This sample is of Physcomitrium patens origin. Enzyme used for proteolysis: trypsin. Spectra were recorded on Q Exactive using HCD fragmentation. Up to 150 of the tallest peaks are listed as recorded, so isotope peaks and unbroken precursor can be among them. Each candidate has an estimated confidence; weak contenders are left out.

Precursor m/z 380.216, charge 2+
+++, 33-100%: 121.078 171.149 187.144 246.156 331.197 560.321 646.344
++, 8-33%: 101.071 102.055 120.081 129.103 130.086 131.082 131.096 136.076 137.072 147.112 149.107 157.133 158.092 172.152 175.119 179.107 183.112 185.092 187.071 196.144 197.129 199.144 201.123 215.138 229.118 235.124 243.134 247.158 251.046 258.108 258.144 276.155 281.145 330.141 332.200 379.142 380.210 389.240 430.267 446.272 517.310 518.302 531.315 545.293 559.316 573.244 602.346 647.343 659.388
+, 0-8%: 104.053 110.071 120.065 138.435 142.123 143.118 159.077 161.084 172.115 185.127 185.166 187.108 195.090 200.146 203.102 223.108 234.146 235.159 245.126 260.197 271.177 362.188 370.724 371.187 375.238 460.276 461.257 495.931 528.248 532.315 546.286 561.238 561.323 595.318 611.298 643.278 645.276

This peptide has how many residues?
The peptide has 7 residues.

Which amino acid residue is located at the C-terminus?
Lysine (K).

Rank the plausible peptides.
LDAALEK (confidence 95%)

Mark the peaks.
102.055 [Imm-E], 129.103 [y1-H2O], 130.086 [y1-NH3], 147.112 [y1], 201.123 [a2], 229.118 [b2], 258.144 [y2-H2O], 276.155 [y2], 371.187 [b4], 389.240 [y3], 460.276 [y4], 531.315 [y5], 532.315 [y5 13C], 595.318 [b6-H2O], 646.344 [y6], 647.343 [y6 13C]

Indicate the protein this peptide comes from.
adenylate kinase (LOC112275717, A9RQJ3), residues 126 to 132 (shared; other genes: 1).